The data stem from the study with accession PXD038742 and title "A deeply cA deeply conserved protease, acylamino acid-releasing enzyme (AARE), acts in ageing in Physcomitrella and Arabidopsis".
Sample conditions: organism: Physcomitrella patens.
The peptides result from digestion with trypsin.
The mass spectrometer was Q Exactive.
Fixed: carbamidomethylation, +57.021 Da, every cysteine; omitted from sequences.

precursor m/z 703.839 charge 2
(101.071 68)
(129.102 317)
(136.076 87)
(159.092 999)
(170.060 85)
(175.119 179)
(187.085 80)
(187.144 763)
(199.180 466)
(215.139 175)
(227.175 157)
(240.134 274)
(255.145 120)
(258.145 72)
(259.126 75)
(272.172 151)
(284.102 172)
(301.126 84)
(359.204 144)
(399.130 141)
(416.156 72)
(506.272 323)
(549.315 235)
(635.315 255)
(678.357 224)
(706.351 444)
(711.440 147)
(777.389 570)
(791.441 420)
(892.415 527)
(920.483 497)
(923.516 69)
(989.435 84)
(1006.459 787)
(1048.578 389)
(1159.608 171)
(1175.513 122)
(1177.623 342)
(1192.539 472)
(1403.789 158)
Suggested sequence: TLWNDAAEFSPR 0.99
Molecular formula: C63H91N17O20
Calculated monoisotopic mass: 1405.6626 Da
Intensity explained: 57%
Bonds covered: 10 of 11
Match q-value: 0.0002
Protein: Uncharacterized protein (LOC112282460, A9TM36)
Order taken from the database: T1-L2
Interpreted peaks:
mz,ion
175.12,y1 +R
272.17,y2 +P
359.20,y3 +S
506.27,y4 +F
635.32,y5 +E
706.35,y6 +A
777.39,y7 +A
892.42,y8 +D
1006.46,y9 +N
1192.54,y10 +W
215.14,b2 +TL
255.15,y2-NH3
989.44,y9-NH3
1175.51,y10-NH3
187.14,a2
416.16,WND internal
159.09,imm(W)